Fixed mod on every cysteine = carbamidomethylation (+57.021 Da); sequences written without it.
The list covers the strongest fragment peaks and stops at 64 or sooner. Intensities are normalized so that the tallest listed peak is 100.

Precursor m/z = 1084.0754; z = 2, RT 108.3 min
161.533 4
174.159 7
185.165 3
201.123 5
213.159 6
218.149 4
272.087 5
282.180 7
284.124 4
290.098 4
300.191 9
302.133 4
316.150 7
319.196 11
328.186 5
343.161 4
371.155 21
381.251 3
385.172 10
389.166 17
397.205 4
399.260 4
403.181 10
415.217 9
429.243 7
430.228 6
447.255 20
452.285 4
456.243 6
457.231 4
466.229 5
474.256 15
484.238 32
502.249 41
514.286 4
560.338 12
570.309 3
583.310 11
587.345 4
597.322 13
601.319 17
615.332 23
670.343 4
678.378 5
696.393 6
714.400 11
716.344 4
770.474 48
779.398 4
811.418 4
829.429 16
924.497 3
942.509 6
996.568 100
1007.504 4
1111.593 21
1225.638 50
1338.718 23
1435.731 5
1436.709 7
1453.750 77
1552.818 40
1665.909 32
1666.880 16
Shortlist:
  ISDSVLVDINDPEPLIQTAK: 99%
Formula: C95H159N23O34
Calculated mass: 2166.1420 Da
Error: -2.6 ppm
Bond coverage: 15 of 19
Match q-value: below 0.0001
Precursor neutral mass: 2166.136 Da
Labelled peaks: 996.568 y9, 1453.750 y13, 1225.638 y11, 770.474 y7, 502.249 b5, 1552.818 y14, 1665.909 y15, 484.238 b5-H2O, 1338.718 y12, 615.332 b6, 1111.593 y10, 447.255 y4, 389.166 internal SDSV, 829.429 b8, 474.256 a5, 597.322 b6-H2O, 560.338 y5, 714.400 b7, 319.196 y3, 385.172 b4-H2O, 403.181 b4, 415.217 internal DSVL, 300.191 internal SVL, 282.180 internal SVL-H2O, 429.243 y4-H2O, 316.150 b3, 213.159 internal VL, 942.509 b9, 430.228 y4-NH3, 696.393 b7-H2O, 201.123 b2, 678.378 internal PEPLIQ, 328.186 internal LVD, 1435.731 y13-H2O, 272.087 internal SDS-H2O, 290.098 internal SDS, 218.149 y2, 343.161 internal DIN, 811.418 b8-H2O, 399.260 internal SVLV, 284.124 internal DSV-H2O, 452.285 internal PLIQ, 302.133 internal DSV, 924.497 b9-H2O, 185.165 internal VL-CO

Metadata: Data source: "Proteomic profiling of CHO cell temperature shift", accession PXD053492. Source species: Cricetulus griseus. Enzyme used for proteolysis: trypsin. Fragmentation was carried out by HCD, with Orbitrap Eclipse as the instrument.